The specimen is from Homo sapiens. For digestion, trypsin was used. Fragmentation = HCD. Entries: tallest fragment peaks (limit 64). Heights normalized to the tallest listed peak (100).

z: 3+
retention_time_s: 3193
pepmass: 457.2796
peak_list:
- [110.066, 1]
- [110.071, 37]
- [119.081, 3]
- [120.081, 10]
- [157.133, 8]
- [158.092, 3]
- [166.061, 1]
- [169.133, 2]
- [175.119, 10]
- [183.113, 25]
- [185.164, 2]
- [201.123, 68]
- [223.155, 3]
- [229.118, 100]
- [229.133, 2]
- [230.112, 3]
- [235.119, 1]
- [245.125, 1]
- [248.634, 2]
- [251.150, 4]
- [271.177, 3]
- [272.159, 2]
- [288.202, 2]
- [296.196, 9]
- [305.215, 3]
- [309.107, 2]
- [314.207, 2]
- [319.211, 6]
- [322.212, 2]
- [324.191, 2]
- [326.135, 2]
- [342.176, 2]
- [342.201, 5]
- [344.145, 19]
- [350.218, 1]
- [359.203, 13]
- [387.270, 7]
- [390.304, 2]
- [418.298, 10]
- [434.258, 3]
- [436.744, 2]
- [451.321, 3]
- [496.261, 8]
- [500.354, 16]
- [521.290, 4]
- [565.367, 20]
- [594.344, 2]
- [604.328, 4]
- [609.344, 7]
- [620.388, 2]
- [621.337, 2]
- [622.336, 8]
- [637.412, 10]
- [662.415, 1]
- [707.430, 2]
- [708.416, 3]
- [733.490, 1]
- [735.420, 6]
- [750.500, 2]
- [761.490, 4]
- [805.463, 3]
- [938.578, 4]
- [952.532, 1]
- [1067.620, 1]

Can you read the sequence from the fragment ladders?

A neutral mass of 1368.817 Da follows from the precursor at m/z 457.2796 with charge 3+.

We read the y series from the C-terminus, starting from water plus a proton (19.018):
y1 175.119: +156.101 = R
y3 359.203: +184.084 = a mass that would fit P + S
y4 496.261: +137.058 = H
y5 609.344: +113.083 = L/I
y6 708.416: +99.072 = V
y7 805.463: +97.047 = P
y8 952.532: +147.069 = F
From the final y ion to the whole peptide (MH+): 417.29 = L/I with the terminal +304.21

Take a proton (1.007) as the start and read the b series from the N-terminus:
b1 418.298: +417.291 = L/I with the terminal +304.21
b2 565.367: +147.069 = F
b3 662.415: +97.048 = P
b4 761.490: +99.075 = V

That gives [+304.2071]-LFPVLH[184.084 Da]R; these steps do not settle the rest. L stands for leucine or isoleucine, which have the same mass.

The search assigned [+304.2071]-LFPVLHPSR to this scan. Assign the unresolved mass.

The gap of 184.084 is PS, calculated 184.085.
Calculated mass 1368.820 Da; observed 1368.817 Da.

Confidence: near certain, 99%
Assignments: 110.071 (immonium H), 120.081 (immonium F), 158.092 (y(1)-NH3), 175.119 (y(1)), 245.125 (y(2)-NH3), 248.634 (y(4)(2+)), 305.215 (whole tag), 342.176 (y(3)-NH3), 350.218 (VLH internal), 359.203 (y(3)), 390.304 (a(1)), 418.298 (b(1)), 496.261 (y(4)), 565.367 (b(2)), 609.344 (y(5)), 662.415 (b(3)), 708.416 (y(6)), 733.490 (a(4)), 761.490 (b(4)), 805.463 (y(7)), 952.532 (y(8))